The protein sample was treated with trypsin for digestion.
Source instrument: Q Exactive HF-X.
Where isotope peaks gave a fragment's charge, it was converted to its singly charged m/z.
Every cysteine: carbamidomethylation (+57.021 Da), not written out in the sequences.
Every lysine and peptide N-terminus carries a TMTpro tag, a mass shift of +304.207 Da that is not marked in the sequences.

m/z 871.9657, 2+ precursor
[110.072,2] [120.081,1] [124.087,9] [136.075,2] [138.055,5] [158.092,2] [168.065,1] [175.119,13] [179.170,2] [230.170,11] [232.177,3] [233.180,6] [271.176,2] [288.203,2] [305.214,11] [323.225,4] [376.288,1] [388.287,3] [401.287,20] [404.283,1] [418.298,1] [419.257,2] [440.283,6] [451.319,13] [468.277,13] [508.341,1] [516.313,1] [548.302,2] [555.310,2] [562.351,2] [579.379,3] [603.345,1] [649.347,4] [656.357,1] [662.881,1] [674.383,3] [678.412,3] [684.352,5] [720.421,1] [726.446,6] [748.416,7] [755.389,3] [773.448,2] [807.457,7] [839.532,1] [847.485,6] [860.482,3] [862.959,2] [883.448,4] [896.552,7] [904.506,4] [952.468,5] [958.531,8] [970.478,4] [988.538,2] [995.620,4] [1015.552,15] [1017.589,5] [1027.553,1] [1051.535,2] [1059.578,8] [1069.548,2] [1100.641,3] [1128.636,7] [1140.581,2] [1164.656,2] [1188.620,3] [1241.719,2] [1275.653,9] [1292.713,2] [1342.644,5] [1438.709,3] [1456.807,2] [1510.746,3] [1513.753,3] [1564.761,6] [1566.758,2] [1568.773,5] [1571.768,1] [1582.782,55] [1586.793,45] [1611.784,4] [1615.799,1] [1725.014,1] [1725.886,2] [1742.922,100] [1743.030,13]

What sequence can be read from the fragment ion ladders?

Neutral mass 1741.917 Da (precursor m/z 871.9657, 2+).

y series, read from the C-terminus, beginning at water plus a proton (19.018):
y1 175.119: +156.101 = R
y2 288.203: +113.084 = L/I
y3 401.287: +113.084 = L/I
y4 516.313: +115.026 = D
y5 603.345: +87.032 = S
y6 674.383: +71.038 = A
y7 773.448: +99.065 = V
y8 860.482: +87.034 = S
y9 988.538: +128.056 = Q
y10 1059.578: +71.040 = A
y11 1188.620: +129.042 = E
y12 1275.653: +87.033 = S
From the last y ion to the intact peptide (MH+): 467.27 = Y with the terminal +304.21

Series: b; read from: N-terminus; start: a proton (1.007):
b1 468.277: +467.270 = Y with the terminal +304.21
b2 555.310: +87.033 = S
b3 684.352: +129.042 = E
b4 755.389: +71.037 = A
b5 883.448: +128.059 = Q
b6 970.478: +87.030 = S
b7 1069.548: +99.070 = V
b8 1140.581: +71.033 = A
b10 1342.644: +202.063 = a gap that fits A + M, or D + S (order open)
MH+ - H2O - last b ion: 382.27 = a gap that this step does not resolve

YSEAQSVASDILR, calculated mass 1741.917 Da, is the peptide that was matched. These steps cannot tell L from I.

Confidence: secure, 99%
Fragment matches: 175.119 = y(1), 288.203 = y(2), 401.287 = y(3), 516.313 = y(4), 603.345 = y(5), 674.383 = y(6), 773.448 = y(7), 860.482 = y(8), 988.538 = y(9), 1059.578 = y(10), 1188.620 = y(11), 1275.653 = y(12), 468.277 = b(1), 555.310 = b(2), 684.352 = b(3), 755.389 = b(4), 883.448 = b(5), 970.478 = b(6), 1069.548 = b(7), 1140.581 = b(8), 1342.644 = b(10), 158.092 = y(1)-NH3, 271.176 = y(2)-NH3, 952.468 = b(6)-H2O, 1051.535 = b(7)-H2O, 1438.709 = b(11)-NH3, 440.283 = a(1), 656.357 = a(3), 862.959 = precursor-H2O(2+), 1742.922 = precursor, 136.075 = immonium Y, 305.214 = intact tag